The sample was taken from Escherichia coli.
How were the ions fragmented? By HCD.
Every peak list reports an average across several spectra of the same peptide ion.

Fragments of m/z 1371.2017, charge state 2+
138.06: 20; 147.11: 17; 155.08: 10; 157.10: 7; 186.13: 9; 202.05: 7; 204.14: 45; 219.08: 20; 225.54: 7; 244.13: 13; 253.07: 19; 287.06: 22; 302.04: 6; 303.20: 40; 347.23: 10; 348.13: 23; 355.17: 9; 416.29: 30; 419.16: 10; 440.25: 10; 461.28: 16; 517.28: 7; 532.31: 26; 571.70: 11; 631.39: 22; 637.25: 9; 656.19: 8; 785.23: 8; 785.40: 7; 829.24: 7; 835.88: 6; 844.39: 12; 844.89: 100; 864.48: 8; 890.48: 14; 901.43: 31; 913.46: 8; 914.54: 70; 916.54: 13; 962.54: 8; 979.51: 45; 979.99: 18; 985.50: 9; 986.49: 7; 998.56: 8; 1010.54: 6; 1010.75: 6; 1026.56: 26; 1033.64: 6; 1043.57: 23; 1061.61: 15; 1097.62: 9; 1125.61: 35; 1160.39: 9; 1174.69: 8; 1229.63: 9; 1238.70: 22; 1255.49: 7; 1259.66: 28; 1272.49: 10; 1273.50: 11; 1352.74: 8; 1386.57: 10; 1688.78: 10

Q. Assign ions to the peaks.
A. 147.11 is y1 +K; 347.23 is y3 +TV; 461.28 is y4 +N; 532.31 is y5 +A; 631.39 is y6 +V; 914.54 is y9 +PSV; 1043.57 is y10 +E; 1229.63 is y12 +GE; 219.08 is b2 +AM(ox); 348.13 is b3 +E; 419.16 is b4 +A; 785.40 is b7 +PLR; 913.46 is b8 +Q; 1026.56 is b9 +I; 1125.61 is b10 +V; 1238.70 is b11 +L; 1352.74 is b12 +N; 155.08 is b2-CH4SO; 355.17 is b4-CH4SO; 962.54 is b9-CH4SO; 1061.61 is b10-CH4SO; 1174.69 is b11-CH4SO; 998.56 is a9; 1097.62 is a10

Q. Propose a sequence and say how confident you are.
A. AM(ox)EAPLRQIVLNC(cam)GEEPSVVANTVK
Confidence in the match: confident, 99%

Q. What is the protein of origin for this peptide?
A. Chaperonin GroEL (groEL, P0A6F5), residues 446 to 470.